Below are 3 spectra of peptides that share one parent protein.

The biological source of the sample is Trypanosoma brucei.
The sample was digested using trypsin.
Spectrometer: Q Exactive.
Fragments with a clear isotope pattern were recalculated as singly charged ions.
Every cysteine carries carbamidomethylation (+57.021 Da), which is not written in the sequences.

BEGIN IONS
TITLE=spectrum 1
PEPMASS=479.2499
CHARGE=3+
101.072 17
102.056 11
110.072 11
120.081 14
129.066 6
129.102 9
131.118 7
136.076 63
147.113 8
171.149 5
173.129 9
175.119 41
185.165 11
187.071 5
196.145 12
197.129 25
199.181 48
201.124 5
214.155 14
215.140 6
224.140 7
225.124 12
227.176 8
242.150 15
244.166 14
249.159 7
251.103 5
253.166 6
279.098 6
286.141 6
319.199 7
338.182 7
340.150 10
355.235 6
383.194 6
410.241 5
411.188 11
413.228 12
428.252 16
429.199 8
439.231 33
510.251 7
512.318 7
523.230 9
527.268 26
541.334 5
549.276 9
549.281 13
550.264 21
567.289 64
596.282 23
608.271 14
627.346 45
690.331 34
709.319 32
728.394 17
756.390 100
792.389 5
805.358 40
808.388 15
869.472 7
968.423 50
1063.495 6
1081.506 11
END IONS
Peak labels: 101.07 -> imm(Q), 110.07 -> imm(H), 136.08 -> imm(Y), 175.12 -> y1, 199.18 -> a2, 227.18 -> b2, 355.24 -> b3, 413.23 -> y3, 527.27 -> y4, 596.28 -> y9-H2O++, 690.33 -> y5, 728.39 -> b6-H2O, 805.36 -> y6, 968.42 -> y7, 1063.50 -> y8-H2O, 1081.51 -> y8
What it could be:
- LLQLYDYNTHR [secure]

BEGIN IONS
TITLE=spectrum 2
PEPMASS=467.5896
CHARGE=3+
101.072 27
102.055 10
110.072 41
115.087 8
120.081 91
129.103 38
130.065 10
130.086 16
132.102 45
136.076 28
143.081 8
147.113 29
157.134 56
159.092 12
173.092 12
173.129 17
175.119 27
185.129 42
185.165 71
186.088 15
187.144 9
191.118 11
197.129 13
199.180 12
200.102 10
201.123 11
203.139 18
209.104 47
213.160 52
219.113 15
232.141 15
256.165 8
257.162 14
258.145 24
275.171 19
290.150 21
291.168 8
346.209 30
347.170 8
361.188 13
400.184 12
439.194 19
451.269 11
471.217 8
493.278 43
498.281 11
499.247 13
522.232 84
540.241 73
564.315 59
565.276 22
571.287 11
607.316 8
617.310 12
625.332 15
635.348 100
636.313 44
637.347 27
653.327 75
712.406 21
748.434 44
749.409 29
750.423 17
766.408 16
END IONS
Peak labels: 101.07 -> imm(Q), 102.06 -> imm(E), 110.07 -> imm(H), 115.09 -> int. AA-CO, 120.08 -> imm(F), 129.10 -> y1-H2O, 130.09 -> y1-NH3, 143.08 -> int. AA, 147.11 -> y1, 157.13 -> int. LA-CO, 173.09 -> int. AT, 185.13 -> int. LA, 191.12 -> int. AF-CO, 200.10 -> int. AQ, 209.10 -> b2, 219.11 -> int. AF, 256.17 -> int. LAA, 257.16 -> y2-H2O, 258.15 -> y2-NH3, 275.17 -> y2, 290.15 -> int. AAF, 346.21 -> y3, 347.17 -> int. FAQ, 361.19 -> int. AAFA, 439.19 -> b4, 493.28 -> y4, 522.23 -> b5-H2O, 540.24 -> b5, 564.32 -> y5, 625.33 -> a6, 635.35 -> y6, 653.33 -> b6, 748.43 -> y7, 766.41 -> b7
What it could be:
- HATETILAAFAQK [secure]

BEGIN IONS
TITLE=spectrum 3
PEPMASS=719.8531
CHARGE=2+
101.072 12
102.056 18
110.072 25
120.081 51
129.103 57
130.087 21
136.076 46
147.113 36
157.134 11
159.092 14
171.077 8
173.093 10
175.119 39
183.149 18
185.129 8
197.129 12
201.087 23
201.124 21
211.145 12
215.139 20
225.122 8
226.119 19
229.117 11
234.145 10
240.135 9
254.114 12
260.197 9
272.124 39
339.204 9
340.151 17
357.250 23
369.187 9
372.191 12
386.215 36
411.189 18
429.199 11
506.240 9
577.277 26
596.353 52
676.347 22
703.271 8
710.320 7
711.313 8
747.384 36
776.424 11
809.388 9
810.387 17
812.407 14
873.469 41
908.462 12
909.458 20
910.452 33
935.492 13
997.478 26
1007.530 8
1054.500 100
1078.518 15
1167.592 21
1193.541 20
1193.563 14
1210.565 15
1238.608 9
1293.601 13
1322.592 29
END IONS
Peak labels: 102.06 -> a1, 136.08 -> imm(Y), 173.09 -> a2, 175.12 -> y1, 201.09 -> b2, 254.11 -> b3-H2O, 272.12 -> b3, 506.24 -> y4, 577.28 -> y5, 676.35 -> y6, 747.38 -> y7, 910.45 -> y8, 997.48 -> y9, 1054.50 -> y10, 1167.59 -> y11
What it could be:
- EAALGSYAVAAMER [secure]

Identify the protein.
ATP-dependent DEAD/H RNA helicase, putative (Tb03.48O8.220, Q582X2).